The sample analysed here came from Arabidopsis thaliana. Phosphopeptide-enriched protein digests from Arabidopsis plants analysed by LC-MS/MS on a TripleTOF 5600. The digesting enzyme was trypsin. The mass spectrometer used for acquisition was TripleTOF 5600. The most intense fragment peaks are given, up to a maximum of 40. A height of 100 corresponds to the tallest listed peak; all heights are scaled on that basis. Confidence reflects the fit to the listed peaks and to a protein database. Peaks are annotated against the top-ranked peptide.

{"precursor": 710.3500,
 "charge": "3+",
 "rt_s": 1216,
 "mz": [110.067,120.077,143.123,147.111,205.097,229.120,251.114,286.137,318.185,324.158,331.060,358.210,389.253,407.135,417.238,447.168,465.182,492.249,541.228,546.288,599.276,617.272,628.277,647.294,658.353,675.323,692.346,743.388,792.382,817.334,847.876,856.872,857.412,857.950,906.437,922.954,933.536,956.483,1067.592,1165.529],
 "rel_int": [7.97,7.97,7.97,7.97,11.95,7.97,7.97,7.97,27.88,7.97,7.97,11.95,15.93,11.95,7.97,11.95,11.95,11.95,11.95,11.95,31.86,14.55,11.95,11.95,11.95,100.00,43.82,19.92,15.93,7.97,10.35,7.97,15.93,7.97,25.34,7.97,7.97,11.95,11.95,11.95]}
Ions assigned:
- 147.111: y1
- 628.277: y5
- 1165.529: y10
- 792.382: y14 2+
- 856.872: y15 2+
- 906.437: y16 2+
- 205.097: b2
- 318.185: b3
- 417.238: b4
- 546.288: b5
- 358.210: y3-H3PO4
- 1067.592: y10-H3PO4
- 658.353: y12-H3PO4 2+
- 743.388: y14-H3PO4 2+
- 847.876: y15-H2O 2+
- 857.412: y16-H3PO4 2+
- 120.077: a1
- 389.253: a4
- 286.137: int. VEG
Putative peptide: FGIVEGLM[Oxidation]TTVHSITAT[Phospho]QK (confidence 70%); or FGIVEGLM[Oxidation]TTVHSIT[Phospho]ATQK (confidence 15%); or FGIVEGLM[Oxidation]TTVHS[Phospho]ITATQK (confidence 10%)
The site of the modification is ambiguous.
Measured neutral mass: 2128.028 Da